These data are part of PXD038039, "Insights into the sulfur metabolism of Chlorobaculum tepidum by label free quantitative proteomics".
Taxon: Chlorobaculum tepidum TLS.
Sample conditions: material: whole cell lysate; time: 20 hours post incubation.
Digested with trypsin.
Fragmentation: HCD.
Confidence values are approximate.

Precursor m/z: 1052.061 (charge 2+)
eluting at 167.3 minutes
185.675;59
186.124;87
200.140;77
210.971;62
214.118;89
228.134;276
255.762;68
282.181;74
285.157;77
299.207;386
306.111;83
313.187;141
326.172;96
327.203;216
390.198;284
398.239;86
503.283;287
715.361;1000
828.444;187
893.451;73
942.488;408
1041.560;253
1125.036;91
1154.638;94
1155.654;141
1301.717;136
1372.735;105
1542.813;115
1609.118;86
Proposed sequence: LGGVVASM(+15.99)AFIVNLPDIGGEK, 0.99
PTMs: oxidation on M8
Elemental formula: C94H155N23O29S
Calculated monoisotopic mass: 2102.1082 Da
Matched intensity: 84%
Cleavages seen: 11 of 20
Source protein: Adenine phosphoribosyltransferase (apt, Q8KFM9)
Residues: 139-159
Observed mass: 2102.107 Da
Peak identities:
185.675;59 ?
186.124;87 VN-CO internal
200.140;77 a3
210.971;62 ?
214.118;89 VN internal
228.134;276 b3
255.762;68 ?
282.181;74 ?
285.157;77 ?
299.207;386 a4
306.111;83 ASM(+15.99) internal
313.187;141 GGVV internal
326.172;96 LPD internal
327.203;216 b4
390.198;284 y4
398.239;86 ?
503.283;287 y5
715.361;1000 y7
828.444;187 y8
893.451;73 ?
942.488;408 y9
1041.560;253 y10
1125.036;91 ?
1154.638;94 y11
1155.654;141 ?
1301.717;136 y12
1372.735;105 y13
1542.813;115 y15-CH4SO
1609.118;86 ?